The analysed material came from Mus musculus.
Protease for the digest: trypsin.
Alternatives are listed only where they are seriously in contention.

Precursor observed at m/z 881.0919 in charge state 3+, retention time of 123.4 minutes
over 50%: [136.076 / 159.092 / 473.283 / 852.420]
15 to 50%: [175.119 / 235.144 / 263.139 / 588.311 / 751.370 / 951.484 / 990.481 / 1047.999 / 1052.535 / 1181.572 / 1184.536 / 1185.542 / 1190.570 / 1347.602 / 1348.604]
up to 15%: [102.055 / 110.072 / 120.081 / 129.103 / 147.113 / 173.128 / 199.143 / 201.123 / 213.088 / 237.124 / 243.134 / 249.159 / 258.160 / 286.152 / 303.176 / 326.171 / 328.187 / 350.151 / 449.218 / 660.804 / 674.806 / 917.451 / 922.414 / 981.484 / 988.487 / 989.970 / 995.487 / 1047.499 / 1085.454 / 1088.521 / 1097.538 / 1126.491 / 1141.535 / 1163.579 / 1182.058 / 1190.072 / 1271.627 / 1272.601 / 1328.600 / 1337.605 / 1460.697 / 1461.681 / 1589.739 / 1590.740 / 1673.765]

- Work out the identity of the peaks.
  175.119: y1 +R, 303.176: y2 +Q, 473.283: y4 +GI, 588.311: y5 +D, 751.370: y6 +Y, 852.420: y7 +T, 951.484: y8 +V, 1052.535: y9 +T, 1181.572: y10 +E, 989.970: y16 2+, 1047.499: y17 2+ +D, 1190.072: y19 2+ +WV, 263.139: b2 +VY, 449.218: b3 +W, 1184.536: b9, 1347.602: b10 +Y, 1460.697: b11 +I, 1589.739: b12 +E, 286.152: y2-NH3, 1163.579: y10-H2O, 1088.521: y18-NH3 2+, 1673.765: b13-NH3, 235.144: a2, 173.128: TV-CO internal, 201.123: TV internal, 243.134: IE internal, 350.151: YW internal, 102.055: E immonium, 136.076: Y immonium, 159.092: W immonium, 1047.999: y17 2+ isotope, 1185.542: b9 isotope, 1348.604: b10 isotope, 1590.740: b12 isotope

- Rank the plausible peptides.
  VYWVDSRYDYIETVTYDGIQR
Estimated confidence: 0.99